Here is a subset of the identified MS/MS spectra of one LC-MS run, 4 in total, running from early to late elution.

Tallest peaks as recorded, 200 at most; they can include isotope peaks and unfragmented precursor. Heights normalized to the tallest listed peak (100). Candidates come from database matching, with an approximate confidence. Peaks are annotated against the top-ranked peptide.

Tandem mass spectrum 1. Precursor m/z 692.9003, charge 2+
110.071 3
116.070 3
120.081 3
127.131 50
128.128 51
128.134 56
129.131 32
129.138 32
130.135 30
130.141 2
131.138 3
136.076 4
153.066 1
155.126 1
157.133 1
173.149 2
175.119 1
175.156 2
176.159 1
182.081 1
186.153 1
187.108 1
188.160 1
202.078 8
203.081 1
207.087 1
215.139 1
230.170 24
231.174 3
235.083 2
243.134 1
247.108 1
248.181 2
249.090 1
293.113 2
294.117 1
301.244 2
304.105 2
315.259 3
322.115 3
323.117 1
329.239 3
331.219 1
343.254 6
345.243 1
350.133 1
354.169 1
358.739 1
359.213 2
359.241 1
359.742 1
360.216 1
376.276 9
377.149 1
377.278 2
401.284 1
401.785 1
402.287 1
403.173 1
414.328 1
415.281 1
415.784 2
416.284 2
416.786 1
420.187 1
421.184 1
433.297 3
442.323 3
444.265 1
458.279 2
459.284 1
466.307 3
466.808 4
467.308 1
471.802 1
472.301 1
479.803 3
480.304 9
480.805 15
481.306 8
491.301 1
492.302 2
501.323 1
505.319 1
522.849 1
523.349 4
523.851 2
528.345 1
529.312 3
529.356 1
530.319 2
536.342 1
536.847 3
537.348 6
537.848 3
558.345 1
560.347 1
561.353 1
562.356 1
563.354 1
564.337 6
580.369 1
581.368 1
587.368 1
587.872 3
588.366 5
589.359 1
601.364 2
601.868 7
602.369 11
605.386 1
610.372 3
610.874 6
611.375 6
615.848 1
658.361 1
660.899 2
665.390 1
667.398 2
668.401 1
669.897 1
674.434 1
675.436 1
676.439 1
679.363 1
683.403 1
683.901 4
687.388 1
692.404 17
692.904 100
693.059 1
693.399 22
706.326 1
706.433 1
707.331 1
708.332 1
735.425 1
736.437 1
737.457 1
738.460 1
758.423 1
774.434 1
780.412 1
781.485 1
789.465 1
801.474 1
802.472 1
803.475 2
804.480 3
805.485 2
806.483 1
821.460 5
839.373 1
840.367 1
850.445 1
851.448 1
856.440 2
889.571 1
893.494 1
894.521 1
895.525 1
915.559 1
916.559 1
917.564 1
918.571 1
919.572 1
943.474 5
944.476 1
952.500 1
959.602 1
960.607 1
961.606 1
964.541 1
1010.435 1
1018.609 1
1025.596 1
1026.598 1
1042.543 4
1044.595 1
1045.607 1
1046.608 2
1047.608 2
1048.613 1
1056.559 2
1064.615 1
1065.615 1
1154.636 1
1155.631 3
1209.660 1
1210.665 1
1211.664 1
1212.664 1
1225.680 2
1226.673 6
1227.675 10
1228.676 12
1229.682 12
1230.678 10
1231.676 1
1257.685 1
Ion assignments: y(1)+ at 376.276, y(2)+ at 433.297, y(3)+ at 564.337, y(5)+ at 856.440, y(6)+ at 943.474, y(7)+ at 1042.543, b(1)+ at 343.254, b(2)+ at 442.323, b(3)+ at 529.356, b(5)+ at 821.460, b(6)+ at 952.500, a(1)+ at 315.259, a(2)+ at 414.328, imm. Y at 136.076, intact tag at 230.170, reporter at 127.131, reporter at 128.128, reporter at 128.134, reporter at 129.131, reporter at 129.138, reporter at 130.135, reporter at 130.141, reporter at 131.138, intact tag M+1 at 231.174, y(1)+ M+1 at 377.278, y(6)+ M+1 at 944.476
Candidate: (+229.16)-LVSYEMGK(+229.16)
Probability correct: 95%
Molecular formula: C57[13C]8H107N11[15N]2O17S
Measured neutral mass: 1383.786 Da

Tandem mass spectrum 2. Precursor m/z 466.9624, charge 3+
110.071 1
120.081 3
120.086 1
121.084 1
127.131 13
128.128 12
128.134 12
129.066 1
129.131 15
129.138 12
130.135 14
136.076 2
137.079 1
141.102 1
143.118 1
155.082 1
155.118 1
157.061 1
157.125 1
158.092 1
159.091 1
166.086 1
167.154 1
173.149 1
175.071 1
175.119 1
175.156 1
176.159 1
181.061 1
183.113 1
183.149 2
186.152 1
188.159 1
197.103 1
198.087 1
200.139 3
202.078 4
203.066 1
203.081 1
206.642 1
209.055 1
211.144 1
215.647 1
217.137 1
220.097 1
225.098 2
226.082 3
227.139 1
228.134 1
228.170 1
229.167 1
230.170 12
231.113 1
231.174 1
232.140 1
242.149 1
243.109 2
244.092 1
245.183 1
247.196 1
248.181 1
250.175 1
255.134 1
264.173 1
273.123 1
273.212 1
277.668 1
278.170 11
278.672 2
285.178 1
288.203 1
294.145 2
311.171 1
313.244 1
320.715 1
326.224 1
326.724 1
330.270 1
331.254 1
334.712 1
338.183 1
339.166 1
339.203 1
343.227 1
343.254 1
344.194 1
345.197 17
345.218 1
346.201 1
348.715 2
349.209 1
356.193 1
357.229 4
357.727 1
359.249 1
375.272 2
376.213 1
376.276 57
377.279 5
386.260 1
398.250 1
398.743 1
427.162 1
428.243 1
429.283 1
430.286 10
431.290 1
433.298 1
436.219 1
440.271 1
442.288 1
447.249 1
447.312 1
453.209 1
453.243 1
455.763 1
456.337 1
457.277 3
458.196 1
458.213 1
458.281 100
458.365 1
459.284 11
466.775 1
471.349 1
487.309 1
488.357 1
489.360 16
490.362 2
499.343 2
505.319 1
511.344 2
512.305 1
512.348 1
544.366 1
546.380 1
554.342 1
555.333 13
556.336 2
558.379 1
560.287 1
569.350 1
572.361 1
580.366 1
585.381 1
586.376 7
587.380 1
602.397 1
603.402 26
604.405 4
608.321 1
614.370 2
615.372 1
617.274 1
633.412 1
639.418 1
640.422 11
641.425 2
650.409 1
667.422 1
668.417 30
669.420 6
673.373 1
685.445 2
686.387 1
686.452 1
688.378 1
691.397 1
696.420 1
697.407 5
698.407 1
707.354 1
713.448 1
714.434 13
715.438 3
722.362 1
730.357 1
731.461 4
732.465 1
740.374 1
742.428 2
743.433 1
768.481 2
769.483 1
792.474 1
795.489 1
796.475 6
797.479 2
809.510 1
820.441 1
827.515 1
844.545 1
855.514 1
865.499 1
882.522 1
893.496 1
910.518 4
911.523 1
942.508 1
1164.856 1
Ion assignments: y(1)+ at 376.276, y(2)+ at 489.360, y(2)++ at 245.183, y(3)+ at 603.402, y(4)+ at 731.461, y(5)+ at 844.545, b(1)+ at 345.197, b(2)+ at 458.281, b(3)+ at 555.333, b(4)+ at 668.417, b(5)+ at 796.475, b(6)+ at 910.518, y(1)-NH3+ at 359.249, y(2)-H2O+ at 471.349, y(3)-NH3+ at 586.376, y(4)-H2O+ at 713.448, y(4)-NH3+ at 714.434, y(5)-NH3+ at 827.515, b(2)-H2O+ at 440.271, b(4)-H2O+ at 650.409, b(6)-NH3+ at 893.496, a(2)+ at 430.286, a(4)+ at 640.422, a(5)+ at 768.481, a(6)+ at 882.522, internal LP-CO at 183.149, internal NI-CO at 200.139, internal LP at 211.144, internal NI at 228.134, internal LQ at 242.149, internal QN at 243.109, internal PLQ at 339.203, internal LQN at 356.193, internal PLQN at 453.243, intact tag at 230.170, reporter at 127.131, reporter at 128.128, reporter at 128.134, reporter at 129.131, reporter at 129.138, reporter at 130.135, intact tag M+1 at 231.174, b(1)+ M+1 at 346.201, y(1)+ M+1 at 377.279, a(2)+ M+1 at 431.290, b(2)+ M+1 at 459.284, y(2)+ M+1 at 490.362, b(3)+ M+1 at 556.336, y(3)-NH3+ M+1 at 587.380, y(3)+ M+1 at 604.405, a(4)+ M+1 at 641.425, b(4)+ M+1 at 669.420, y(4)-NH3+ M+1 at 715.438, y(4)+ M+1 at 732.465, a(5)+ M+1 at 769.483, b(5)+ M+1 at 797.479, b(6)+ M+1 at 911.523
Candidate: (+229.16)-DLPLQNIK(+229.16)
Probability correct: 99%
Molecular formula: C58[13C]8H113N13[15N]2O17
Measured neutral mass: 1397.865 Da

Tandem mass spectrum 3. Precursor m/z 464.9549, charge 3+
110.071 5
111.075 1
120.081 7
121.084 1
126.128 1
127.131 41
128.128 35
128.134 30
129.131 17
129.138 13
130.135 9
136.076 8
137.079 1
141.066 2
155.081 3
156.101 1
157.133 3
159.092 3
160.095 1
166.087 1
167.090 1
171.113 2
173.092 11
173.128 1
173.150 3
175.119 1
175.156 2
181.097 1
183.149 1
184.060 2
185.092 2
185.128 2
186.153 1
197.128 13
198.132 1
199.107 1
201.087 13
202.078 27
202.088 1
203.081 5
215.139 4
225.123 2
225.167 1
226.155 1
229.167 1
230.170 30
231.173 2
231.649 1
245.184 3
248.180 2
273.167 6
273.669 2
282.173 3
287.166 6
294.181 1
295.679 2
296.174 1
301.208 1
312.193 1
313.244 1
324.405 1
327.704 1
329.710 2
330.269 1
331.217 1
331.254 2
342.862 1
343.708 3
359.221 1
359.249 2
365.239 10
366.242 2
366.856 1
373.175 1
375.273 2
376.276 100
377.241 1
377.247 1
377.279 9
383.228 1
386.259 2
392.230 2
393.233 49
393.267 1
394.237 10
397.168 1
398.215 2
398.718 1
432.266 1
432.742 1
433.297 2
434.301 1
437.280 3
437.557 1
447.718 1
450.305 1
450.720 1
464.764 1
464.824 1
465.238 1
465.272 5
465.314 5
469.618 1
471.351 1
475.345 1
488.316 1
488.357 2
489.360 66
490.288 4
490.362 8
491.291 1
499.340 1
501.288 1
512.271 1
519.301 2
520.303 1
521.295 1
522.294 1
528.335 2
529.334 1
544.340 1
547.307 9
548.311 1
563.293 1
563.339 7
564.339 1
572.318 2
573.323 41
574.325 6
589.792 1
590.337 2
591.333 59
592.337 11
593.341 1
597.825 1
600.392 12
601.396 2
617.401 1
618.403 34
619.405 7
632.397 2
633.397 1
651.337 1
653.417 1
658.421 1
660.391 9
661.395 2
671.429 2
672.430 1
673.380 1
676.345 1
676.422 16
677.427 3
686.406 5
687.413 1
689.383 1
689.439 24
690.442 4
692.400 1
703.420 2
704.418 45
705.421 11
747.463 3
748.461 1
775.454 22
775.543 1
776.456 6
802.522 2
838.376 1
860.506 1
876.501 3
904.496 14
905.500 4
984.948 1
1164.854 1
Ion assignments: y(1)+ at 376.276, y(2)+ at 489.360, y(2)++ at 245.184, y(3)+ at 618.403, y(4)+ at 689.439, y(5)+ at 802.522, b(1)+ at 393.233, b(2)+ at 490.288, b(3)+ at 591.333, b(4)+ at 704.418, b(5)+ at 775.454, b(6)+ at 904.496, y(1)-NH3+ at 359.249, y(2)-H2O+ at 471.351, y(3)-H2O+ at 600.392, y(4)-H2O+ at 671.429, b(3)-H2O+ at 573.323, b(4)-H2O+ at 686.406, a(1)+ at 365.239, a(3)+ at 563.339, a(4)+ at 676.422, a(5)+ at 747.463, a(6)+ at 876.501, internal LA-CO at 157.133, internal PT-CO at 171.113, internal AE-CO at 173.092, internal PT-H2O at 181.097, internal LA at 185.128, internal TL-H2O at 197.128, internal PT at 199.107, internal AE at 201.087, internal TL at 215.139, internal PTL-H2O at 294.181, internal PTL at 312.193, internal PTLA at 383.228, internal PTLAE at 512.271, imm. Y at 136.076, intact tag at 230.170, reporter at 126.128, reporter at 127.131, reporter at 128.128, reporter at 128.134, reporter at 129.131, reporter at 129.138, reporter at 130.135, imm. Y M+1 at 137.079, internal TL-H2O M+1 at 198.132, intact tag M+1 at 231.173, a(1)+ M+1 at 366.242, y(1)+ M+1 at 377.279, b(1)+ M+1 at 394.237, y(2)+ M+1 at 490.362, b(2)+ M+1 at 491.291, a(3)+ M+1 at 564.339, b(3)-H2O+ M+1 at 574.325, b(3)+ M+1 at 592.337, b(3)+ M+2 at 593.341, y(3)-H2O+ M+1 at 601.396, y(3)+ M+1 at 619.405, y(4)-H2O+ M+1 at 672.430, a(4)+ M+1 at 677.427, b(4)-H2O+ M+1 at 687.413, y(4)+ M+1 at 690.442, b(4)+ M+1 at 705.421, a(5)+ M+1 at 748.461, b(5)+ M+1 at 776.456, b(6)+ M+1 at 905.500
Candidate: (+229.16)-YPTLAELK(+229.16)
Probability correct: 99%
Molecular formula: C60[13C]8H111N11[15N]2O17
Measured neutral mass: 1391.843 Da

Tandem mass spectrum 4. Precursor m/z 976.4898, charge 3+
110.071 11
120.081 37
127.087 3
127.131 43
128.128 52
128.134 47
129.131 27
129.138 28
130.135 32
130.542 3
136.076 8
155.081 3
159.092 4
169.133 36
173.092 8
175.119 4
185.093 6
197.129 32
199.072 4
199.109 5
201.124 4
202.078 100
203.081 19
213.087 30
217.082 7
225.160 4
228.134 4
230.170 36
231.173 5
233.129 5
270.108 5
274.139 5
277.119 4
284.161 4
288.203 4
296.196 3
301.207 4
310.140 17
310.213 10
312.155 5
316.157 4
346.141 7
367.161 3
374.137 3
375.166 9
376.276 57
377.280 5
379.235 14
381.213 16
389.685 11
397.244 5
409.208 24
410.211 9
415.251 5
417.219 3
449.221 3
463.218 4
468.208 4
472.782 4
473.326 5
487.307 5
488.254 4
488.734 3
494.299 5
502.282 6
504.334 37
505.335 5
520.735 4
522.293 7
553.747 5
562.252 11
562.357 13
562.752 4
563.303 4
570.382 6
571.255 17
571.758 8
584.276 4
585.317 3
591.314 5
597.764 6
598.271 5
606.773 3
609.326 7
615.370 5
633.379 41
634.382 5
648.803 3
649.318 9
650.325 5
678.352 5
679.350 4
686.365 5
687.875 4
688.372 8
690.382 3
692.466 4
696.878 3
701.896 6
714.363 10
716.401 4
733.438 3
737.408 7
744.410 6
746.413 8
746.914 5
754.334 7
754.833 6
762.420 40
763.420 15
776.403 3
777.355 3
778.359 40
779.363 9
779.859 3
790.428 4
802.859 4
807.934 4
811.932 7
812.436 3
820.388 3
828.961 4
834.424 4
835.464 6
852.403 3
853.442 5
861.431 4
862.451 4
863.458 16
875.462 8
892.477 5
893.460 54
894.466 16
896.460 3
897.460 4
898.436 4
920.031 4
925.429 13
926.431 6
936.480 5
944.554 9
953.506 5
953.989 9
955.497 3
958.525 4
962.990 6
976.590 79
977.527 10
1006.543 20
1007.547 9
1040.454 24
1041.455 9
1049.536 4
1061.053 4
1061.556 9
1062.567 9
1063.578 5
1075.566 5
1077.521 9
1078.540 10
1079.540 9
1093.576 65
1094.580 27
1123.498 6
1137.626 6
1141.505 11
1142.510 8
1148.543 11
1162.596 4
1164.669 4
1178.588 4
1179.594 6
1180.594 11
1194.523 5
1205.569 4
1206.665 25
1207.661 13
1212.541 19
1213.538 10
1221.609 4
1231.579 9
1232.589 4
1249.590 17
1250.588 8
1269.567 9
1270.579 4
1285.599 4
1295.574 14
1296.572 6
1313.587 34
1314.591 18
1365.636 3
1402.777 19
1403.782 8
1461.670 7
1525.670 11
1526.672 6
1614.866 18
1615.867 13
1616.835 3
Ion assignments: y(1)+ at 376.276, y(2)+ at 504.334, y(3)+ at 633.379, y(4)+ at 762.420, y(5)+ at 893.460, y(6)+ at 1006.543, y(7)+ at 1093.576, y(8)+ at 1206.665, y(10)+ at 1402.777, y(10)++ at 701.896, y(12)+ at 1614.866, y(12)++ at 807.934, b(1)+ at 301.207, b(2)+ at 415.251, b(3)+ at 502.282, b(4)+ at 649.318, b(5)+ at 778.359, b(6)+ at 925.429, b(7)+ at 1040.454, b(8)+ at 1141.505, b(9)+ at 1212.541, b(10)+ at 1313.587, b(12)+ at 1525.670, y(2)-NH3+ at 487.307, y(3)-H2O+ at 615.370, y(4)-H2O+ at 744.410, b(2)-H2O+ at 397.244, b(4)-CH4SO+ at 585.317, b(5)-CH4SO+ at 714.363, b(6)-CH4SO+ at 861.431, b(8)-H2O+ at 1123.498, b(9)-CH4SO+ at 1148.543, b(9)-H2O+ at 1194.523, b(10)-CH4SO+ at 1249.590, b(10)-H2O+ at 1295.574, b(12)-CH4SO+ at 1461.670, a(10)+ at 1285.599, internal TA-H2O at 155.081, internal PV-CO at 169.133, internal TA at 173.092, internal PD-CO at 185.093, internal PV at 197.129, internal DT-H2O at 199.072, internal TP at 199.109, internal IS at 201.124, internal PD at 213.087, internal DT at 217.082, internal TAT at 274.139, internal EF at 277.119, internal PDP at 310.140, internal PVI at 310.213, internal DPV at 312.155, internal PDPV at 409.208, internal PDPVI at 522.293, internal PDPVIS at 609.326, imm. F at 120.081, intact tag at 230.170, reporter at 127.131, reporter at 128.128, reporter at 128.134, reporter at 129.131, reporter at 129.138, reporter at 130.135, intact tag M+1 at 231.173, y(1)+ M+1 at 377.280, internal PDPV M+1 at 410.211, y(2)+ M+1 at 505.335, y(3)+ M+1 at 634.382, b(4)+ M+1 at 650.325, y(4)+ M+1 at 763.420, b(5)+ M+1 at 779.363, y(5)+ M+1 at 894.466, b(6)+ M+1 at 926.431, y(6)+ M+1 at 1007.547, b(7)+ M+1 at 1041.455, y(7)+ M+1 at 1094.580, b(8)+ M+1 at 1142.510, y(8)+ M+1 at 1207.661, b(9)+ M+1 at 1213.538, b(10)-CH4SO+ M+1 at 1250.588, b(10)-H2O+ M+1 at 1296.572, b(10)+ M+1 at 1314.591, y(10)+ M+1 at 1403.782, b(12)+ M+1 at 1526.672, y(12)+ M+1 at 1615.867
Candidate: (+229.16)-ANSM(+15.99)EFDTATPDPVISLMEEQK(+229.16)
Probability correct: 99%
Molecular formula: C120[13C]8H205N27[15N]2O44S2
Measured neutral mass: 2926.448 Da

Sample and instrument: Species of origin: Chryseobacterium sp. P567. The sample: strain: WX1; material: cells; time: 24 h; medium: doxycycline degradation medium. The digestion used trypsin. MS/MS on Orbitrap Exploris 480, fragmentation by HCD.